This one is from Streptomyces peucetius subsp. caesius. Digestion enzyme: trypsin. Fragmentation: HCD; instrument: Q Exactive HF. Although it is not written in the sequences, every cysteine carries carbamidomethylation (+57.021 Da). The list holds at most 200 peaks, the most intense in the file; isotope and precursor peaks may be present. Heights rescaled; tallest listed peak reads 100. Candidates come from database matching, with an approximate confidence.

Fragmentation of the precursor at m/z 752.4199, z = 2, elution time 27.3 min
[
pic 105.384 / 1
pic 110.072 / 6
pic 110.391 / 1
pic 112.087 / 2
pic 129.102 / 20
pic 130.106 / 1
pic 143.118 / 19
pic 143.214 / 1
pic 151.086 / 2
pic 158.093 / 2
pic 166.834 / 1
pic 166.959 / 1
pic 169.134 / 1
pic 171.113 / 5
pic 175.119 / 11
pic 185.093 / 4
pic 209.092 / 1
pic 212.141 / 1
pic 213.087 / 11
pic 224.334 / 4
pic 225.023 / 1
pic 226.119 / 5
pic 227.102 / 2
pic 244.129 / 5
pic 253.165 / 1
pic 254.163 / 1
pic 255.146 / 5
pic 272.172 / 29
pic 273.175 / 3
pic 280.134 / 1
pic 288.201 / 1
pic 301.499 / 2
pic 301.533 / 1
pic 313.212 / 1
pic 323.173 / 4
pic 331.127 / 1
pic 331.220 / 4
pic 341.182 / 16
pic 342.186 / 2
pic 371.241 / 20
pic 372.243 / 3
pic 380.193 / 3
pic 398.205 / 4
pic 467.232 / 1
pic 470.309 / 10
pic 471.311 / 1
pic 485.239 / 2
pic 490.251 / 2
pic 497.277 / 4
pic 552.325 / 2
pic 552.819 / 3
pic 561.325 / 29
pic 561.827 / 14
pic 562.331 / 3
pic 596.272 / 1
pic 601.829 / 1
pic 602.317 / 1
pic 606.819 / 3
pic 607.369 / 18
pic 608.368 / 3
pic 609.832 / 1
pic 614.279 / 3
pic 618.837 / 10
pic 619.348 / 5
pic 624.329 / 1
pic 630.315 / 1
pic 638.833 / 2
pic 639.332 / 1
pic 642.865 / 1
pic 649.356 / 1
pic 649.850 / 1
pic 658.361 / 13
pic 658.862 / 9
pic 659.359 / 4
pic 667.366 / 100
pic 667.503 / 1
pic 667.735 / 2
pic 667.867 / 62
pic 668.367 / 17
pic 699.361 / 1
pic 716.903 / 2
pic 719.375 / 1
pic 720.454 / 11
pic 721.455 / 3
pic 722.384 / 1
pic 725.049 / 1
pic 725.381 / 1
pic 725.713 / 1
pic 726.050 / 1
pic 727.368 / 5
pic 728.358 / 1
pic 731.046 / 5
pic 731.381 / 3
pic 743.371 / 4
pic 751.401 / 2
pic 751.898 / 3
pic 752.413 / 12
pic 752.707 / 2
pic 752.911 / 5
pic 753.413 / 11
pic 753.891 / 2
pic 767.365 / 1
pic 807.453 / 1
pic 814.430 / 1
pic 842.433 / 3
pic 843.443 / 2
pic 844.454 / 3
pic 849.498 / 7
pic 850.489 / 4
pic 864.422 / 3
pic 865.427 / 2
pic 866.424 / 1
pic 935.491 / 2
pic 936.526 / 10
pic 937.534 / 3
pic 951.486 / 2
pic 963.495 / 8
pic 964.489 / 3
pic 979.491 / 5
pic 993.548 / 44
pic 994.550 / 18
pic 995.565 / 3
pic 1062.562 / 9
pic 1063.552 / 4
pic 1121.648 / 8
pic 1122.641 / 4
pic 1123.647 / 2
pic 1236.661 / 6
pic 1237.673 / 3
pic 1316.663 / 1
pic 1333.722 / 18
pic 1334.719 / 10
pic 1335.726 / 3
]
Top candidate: AVPDKGSELHVVPR - 99%
PTMs: none
Elemental formula: C66H110N20O20
Monoisotopic mass: 1502.8205 Da
Precursor mass error: +3.1 ppm
Neutral mass: 1502.825 Da
Labelled peaks: imm(H) (110.072) | imm(R-NH3) (112.087) | a2 (143.118) | y1-NH3 (158.093) | b2 (171.113) | y1 (175.119) | PD-CO internal (185.093) | PD internal (213.087) | DK internal (244.129) | y2-H2O (254.163) | y2-NH3 (255.146) | y2 (272.172) | y2 isotope (273.175) | PDK internal (341.182) | PDK internal isotope (342.186) | y3 (371.241) | y3 isotope (372.243) | ELH internal (380.193) | PDKG internal (398.205) | y4 (470.309) | y4 isotope (471.311) | PDKGS internal (485.239) | y9^2 (497.277) | y10-H2O^2 (552.325) | y10-NH3^2 (552.819) | y10^2 (561.325) | y10^2 isotope (561.827) | y10^2 2nd isotope (562.331) | y5 (607.369) | y5 isotope (608.368) | y11-H2O^2 (609.832) | PDKGSE internal (614.279) | y11^2 (618.837) | y12-H2O^2 (658.361) | y12-H2O^2 isotope (658.862) | y12-H2O^2 2nd isotope (659.359) | y12^2 (667.366) | y12^2 isotope (667.867) | y12^2 2nd isotope (668.367) | y13^2 (716.903) | y6 (720.454) | y6 isotope (721.455) | prec^2 (752.413) | prec^2 isotope (752.911) | b8-NH3 (767.365) | y7 (849.498) | y8 (936.526) | y8 isotope (937.534) | y9 (993.548) | y9 isotope (994.550) | y10 (1121.648) | y11 (1236.661) | y11 isotope (1237.673) | y12 (1333.722) | y12 isotope (1334.719) | y12 2nd isotope (1335.726)